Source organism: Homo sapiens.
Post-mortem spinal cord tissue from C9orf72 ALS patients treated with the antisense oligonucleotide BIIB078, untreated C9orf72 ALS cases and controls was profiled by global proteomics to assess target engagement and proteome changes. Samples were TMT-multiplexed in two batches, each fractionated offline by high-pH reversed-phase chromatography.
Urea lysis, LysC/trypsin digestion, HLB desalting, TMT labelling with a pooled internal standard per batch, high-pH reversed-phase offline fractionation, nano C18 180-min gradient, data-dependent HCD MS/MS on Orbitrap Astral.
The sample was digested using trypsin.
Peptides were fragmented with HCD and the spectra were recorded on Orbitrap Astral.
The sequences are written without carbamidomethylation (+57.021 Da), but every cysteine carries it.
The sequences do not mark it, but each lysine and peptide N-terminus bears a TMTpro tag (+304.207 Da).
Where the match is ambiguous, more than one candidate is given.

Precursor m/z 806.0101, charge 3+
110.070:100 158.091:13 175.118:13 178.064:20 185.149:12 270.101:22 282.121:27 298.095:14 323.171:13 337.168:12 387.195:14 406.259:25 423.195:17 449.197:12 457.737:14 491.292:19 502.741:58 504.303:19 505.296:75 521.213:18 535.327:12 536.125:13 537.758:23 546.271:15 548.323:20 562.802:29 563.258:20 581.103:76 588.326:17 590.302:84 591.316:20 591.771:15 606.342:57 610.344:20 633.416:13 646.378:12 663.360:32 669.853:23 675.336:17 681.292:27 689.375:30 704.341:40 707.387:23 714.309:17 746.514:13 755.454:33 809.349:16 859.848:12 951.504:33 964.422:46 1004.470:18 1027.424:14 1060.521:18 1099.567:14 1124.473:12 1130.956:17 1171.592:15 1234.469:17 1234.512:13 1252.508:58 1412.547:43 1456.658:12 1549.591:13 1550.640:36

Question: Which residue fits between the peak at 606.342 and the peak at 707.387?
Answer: The two peaks differ by 101.045; this matches threonine (T), residue mass 101.048.

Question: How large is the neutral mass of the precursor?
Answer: 2415.008 Da; that is (m/z − 1.00728) times 3.

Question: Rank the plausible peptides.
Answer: AETTCHCQCAGMDWTGAR
Estimated probability: 0.99

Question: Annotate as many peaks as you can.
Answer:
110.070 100 imm. H
158.091 13 y(1)-NH3
175.118 13 y(1)
178.064 20 none
185.149 12 none
270.101 22 int CH-CO
282.121 27 none
298.095 14 int CH
323.171 13 none
337.168 12 none
387.195 14 y(4)-NH3
406.259 25 none
423.195 17 none
449.197 12 none
457.737 14 none
491.292 19 none
502.741 58 b(6)^2+
504.303 19 none
505.296 75 b(2)
521.213 18 none
535.327 12 none
536.125 13 none
537.758 23 none
546.271 15 none
548.323 20 none
562.802 29 none
563.258 20 none
581.103 76 none
588.326 17 b(3)-H2O
590.302 84 y(5)
591.316 20 none
591.771 15 none
606.342 57 b(3)
610.344 20 none
633.416 13 none
646.378 12 none
663.360 32 none
669.853 23 none
675.336 17 none
681.292 27 none
689.375 30 b(4)-H2O
704.341 40 none
707.387 23 b(4)
714.309 17 none
746.514 13 none
755.454 33 none
809.349 16 none
859.848 12 none
951.504 33 none
964.422 46 y(9)
1004.470 18 b(6)
1027.424 14 none
1060.521 18 none
1099.567 14 none
1124.473 12 y(10)
1130.956 17 none
1171.592 15 none
1234.469 17 none
1234.512 13 y(11)-H2O
1252.508 58 y(11)
1412.547 43 y(12)
1456.658 12 none
1549.591 13 y(13)
1550.640 36 none

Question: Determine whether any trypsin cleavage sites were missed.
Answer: No, none.

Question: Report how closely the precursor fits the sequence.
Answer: Theoretical m/z = 806.0122, thus error = -2.7 ppm.

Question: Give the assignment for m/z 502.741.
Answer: Ion: b(6)^2+. m/z: 502.741. Corresponds to the first 6 residues (AETTCH), charge 2+.